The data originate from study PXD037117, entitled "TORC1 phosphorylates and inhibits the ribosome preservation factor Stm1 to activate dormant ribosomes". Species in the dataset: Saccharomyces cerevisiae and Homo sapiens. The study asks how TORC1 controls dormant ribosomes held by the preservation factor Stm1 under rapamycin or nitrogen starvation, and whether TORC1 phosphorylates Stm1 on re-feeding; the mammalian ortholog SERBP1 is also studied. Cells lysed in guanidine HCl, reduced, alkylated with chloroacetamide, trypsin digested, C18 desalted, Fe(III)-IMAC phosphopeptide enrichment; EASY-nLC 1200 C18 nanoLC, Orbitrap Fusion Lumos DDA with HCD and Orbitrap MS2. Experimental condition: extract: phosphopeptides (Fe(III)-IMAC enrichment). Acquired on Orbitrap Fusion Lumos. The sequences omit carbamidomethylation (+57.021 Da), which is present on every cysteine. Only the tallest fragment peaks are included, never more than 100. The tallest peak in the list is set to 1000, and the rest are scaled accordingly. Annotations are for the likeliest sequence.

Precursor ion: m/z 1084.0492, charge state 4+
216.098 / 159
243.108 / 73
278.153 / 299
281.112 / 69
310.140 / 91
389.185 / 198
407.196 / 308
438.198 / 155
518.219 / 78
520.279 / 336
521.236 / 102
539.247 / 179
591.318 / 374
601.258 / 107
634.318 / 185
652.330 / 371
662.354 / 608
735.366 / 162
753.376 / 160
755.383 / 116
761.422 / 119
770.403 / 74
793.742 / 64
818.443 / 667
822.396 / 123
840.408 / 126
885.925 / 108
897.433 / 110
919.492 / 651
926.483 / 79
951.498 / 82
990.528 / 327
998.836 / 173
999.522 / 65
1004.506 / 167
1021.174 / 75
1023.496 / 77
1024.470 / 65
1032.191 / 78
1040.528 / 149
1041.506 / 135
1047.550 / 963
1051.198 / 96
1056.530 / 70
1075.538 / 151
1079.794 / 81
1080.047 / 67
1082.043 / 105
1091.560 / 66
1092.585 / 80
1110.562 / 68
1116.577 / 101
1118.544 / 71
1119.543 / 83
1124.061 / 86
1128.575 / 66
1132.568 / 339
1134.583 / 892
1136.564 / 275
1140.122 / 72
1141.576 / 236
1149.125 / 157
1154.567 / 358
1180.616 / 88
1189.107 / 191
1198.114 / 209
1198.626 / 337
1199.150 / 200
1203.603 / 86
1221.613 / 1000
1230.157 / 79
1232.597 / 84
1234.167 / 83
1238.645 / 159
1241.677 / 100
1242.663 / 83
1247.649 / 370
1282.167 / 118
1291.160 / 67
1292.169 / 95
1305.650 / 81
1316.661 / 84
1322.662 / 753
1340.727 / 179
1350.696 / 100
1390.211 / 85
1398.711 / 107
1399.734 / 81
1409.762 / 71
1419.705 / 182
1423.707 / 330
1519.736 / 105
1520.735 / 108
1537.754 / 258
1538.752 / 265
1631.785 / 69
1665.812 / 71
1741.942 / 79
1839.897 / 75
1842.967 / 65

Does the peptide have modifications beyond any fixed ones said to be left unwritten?
Yes, specifically phosphorylation on S16.

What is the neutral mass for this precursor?
4332.168 Da, where the mass equals 4 times (m/z − 1.00728).

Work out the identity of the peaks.
278.153 -> y2 +MK, 407.196 -> y3 +E, 520.279 -> y4 +L, 591.318 -> y5 +A, 662.354 -> y6 +A, 761.422 -> y7 +V, 818.443 -> y8 +G, 919.492 -> y9 +T, 990.528 -> y10 +A, 1047.550 -> y11 +G, 1134.583 -> y12 +S, 1221.613 -> y13 +S, 1322.662 -> y14 +T, 1423.707 -> y15 +T, 1537.754 -> y16 +N, 1665.812 -> y17 +Q, 1282.167 -> y26++, 438.198 -> b5, 539.247 -> b6 +T, 652.330 -> b7 +L, 753.376 -> b8 +T, 840.408 -> b9 +S, 897.433 -> b10 +G, 1154.567 -> b13 +GSL, 1350.696 -> b15 +PV, 885.925 -> b18++ +S(+79.97)PR, 1040.528 -> b21++ +PLV, 1141.576 -> b23++ +TT, 1198.114 -> b24++ +L, 1247.649 -> b25++ +V, 1291.160 -> b26++ +S, 1398.711 -> b28++ +SQ, 389.185 -> y3-H2O, 1116.577 -> y12-H2O, 1203.603 -> y13-H2O, 1519.736 -> y16-H2O, 1520.735 -> y16-NH3, 1399.734 -> y28-H2O++, 521.236 -> b6-H2O, 634.318 -> b7-H2O, 735.366 -> b8-H2O, 822.396 -> b9-H2O, 1136.564 -> b13-H2O, 1419.705 -> b16-H3PO4, 1082.043 -> b22-H2O++, 1092.585 -> b23-H3PO4++, 1132.568 -> b23-H2O++, 1149.125 -> b24-H3PO4++, 1189.107 -> b24-H2O++, 1238.645 -> b25-H2O++, 1390.211 -> b28-NH3++, 1079.794 -> prec-NH3++++, 216.098 -> int. SQ, 243.108 -> int. QN, 310.140 -> int. PPD, 518.219 -> int. S(+79.97)PRP, 1080.047 -> prec-NH3++++ isotope, 1198.626 -> b24++ isotope, 1538.752 -> y16 isotope

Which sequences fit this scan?
GPPDATLTSGGSLPVS(+79.97)PRPLVTTLVSSQNTTSSGATGVAALEMK (prob. 0.95)

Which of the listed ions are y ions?
y2, y3, y4, y5, y6, y7, y8, y9, y10, y11, y12, y13, y14, y15, y16, y17 and y26.

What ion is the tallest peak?
m/z 1221.613, ion y13, the last 13 residues (SSGATGVAALEMK), charge 1+.